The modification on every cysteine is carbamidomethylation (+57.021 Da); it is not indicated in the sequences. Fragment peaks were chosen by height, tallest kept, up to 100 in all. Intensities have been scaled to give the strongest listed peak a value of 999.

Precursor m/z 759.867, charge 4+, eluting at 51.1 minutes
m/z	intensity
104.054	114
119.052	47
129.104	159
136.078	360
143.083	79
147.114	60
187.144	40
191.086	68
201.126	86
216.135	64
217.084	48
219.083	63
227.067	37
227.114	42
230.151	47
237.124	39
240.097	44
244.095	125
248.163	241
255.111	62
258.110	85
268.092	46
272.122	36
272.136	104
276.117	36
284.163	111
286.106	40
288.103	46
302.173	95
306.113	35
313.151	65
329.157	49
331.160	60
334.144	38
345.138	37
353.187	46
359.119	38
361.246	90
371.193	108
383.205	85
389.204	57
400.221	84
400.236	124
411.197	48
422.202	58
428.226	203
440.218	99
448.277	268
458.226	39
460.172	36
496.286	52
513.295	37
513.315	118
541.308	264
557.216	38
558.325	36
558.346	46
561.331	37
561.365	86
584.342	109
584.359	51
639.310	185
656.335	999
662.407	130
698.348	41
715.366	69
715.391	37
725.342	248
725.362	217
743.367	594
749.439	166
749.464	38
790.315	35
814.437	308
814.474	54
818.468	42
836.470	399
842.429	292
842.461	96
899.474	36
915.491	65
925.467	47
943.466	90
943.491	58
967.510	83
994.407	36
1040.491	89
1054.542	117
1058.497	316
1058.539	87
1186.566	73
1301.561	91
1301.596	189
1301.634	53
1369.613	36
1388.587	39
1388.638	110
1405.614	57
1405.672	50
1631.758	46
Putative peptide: RDGVLDSVTDQDSKDSTYSMSSTLSLTK, high, 99%
Molecular formula: C124H206N34O52S; Theoretical neutral mass: 3035.4241 Da; Bonds covered: 23 of 27; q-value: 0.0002; Neutral mass: 3035.439 Da; Residues the ladder does not order: R1-D2, K14-D15, S16-Y18
What each peak is:
104.054  imm M
129.104  y1-H2O+
136.078  imm Y
147.114  y1+
216.135  SK internal
230.151  y2-H2O+
244.095  DQ internal
248.163  y2+
255.111  b2-NH3+
258.110  SST-H2O internal
272.122  DGV internal
272.136  b2+
276.117  SST internal
284.163  STL-H2O internal
288.103  SMS-H2O internal
302.173  STL internal
306.113  SMS internal
313.151  DSK-H2O internal
329.157  b3+
331.160  DSK internal
345.138  TDQ internal
359.119  DQD internal
361.246  y3+
389.204  SSTL internal
411.197  b4-NH3+
428.226  b4+
448.277  y4+
513.315  a5+
541.308  b5+
561.365  y5+
639.310  b6-NH3+
656.335  b6+
662.407  y6+
725.362  b7-H2O+
743.367  b7+
749.439  y7+
814.437  a8+
818.468  y8-H2O+
836.470  y8+
842.429  b8+
915.491  a9+
925.467  b9-H2O+
943.491  b9+
967.510  y9+
1040.491  b10-H2O+
1054.542  y10+
1058.497  b10+
1186.566  b11+
1301.596  b12+
1301.634  y12-NH3+
1388.638  b13+
1405.672  y13+
1631.758  b15+

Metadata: Material from Mus musculus was analysed. Experimental condition: material: testis; genotype: pAcr-EGFP transgenic; extract: anti-GFP immunoprecipitation. Protein cleavage by trypsin. Instrument of acquisition: TripleTOF 5600.